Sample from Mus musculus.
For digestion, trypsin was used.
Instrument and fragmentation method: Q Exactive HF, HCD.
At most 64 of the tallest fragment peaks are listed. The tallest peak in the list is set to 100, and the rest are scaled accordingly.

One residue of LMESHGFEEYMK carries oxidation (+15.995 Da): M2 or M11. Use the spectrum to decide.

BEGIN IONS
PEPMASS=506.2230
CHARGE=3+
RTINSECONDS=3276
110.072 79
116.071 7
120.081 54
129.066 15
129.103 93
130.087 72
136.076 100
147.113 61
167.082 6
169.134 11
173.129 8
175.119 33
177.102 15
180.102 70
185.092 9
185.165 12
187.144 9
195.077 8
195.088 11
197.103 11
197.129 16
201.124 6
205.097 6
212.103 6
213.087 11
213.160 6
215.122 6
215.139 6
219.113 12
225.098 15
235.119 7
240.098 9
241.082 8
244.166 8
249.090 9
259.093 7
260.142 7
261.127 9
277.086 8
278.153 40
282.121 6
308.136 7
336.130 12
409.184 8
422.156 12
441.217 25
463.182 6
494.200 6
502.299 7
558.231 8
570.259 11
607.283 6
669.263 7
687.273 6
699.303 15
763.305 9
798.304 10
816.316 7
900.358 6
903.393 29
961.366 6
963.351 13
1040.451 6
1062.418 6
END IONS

M2 accounts for y2 at 278.153, y3 at 441.217 and y7 at 903.393, which M11 cannot do. LM[Oxidation]ESHGFEEYMK, modified at M2.

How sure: 0.99
Assigned peaks: 110.072 = immonium H | 120.081 = immonium F | 129.103 = y1-H2O | 130.087 = y1-NH3 | 136.076 = immonium Y | 147.113 = y1 | 177.102 = int(GF-CO) | 195.088 = int(HG) | 197.103 = int(SH-CO) | 197.129 = b2-CH4SO | 205.097 = int(GF) | 225.098 = int(SH) | 241.082 = int(EE-H2O) | 249.090 = int(M[Oxidation]E-CO) | 259.093 = int(EE) | 260.142 = y2-H2O | 261.127 = b2 | 277.086 = int(M[Oxidation]E) | 278.153 = y2 | 282.121 = int(SHG) | 422.156 = int(EEY) | 441.217 = y3 | 463.182 = int(GFEE) | 570.259 = y4 | 607.283 = b6-CH4SO | 699.303 = y5 | 903.393 = y7 | 1040.451 = y8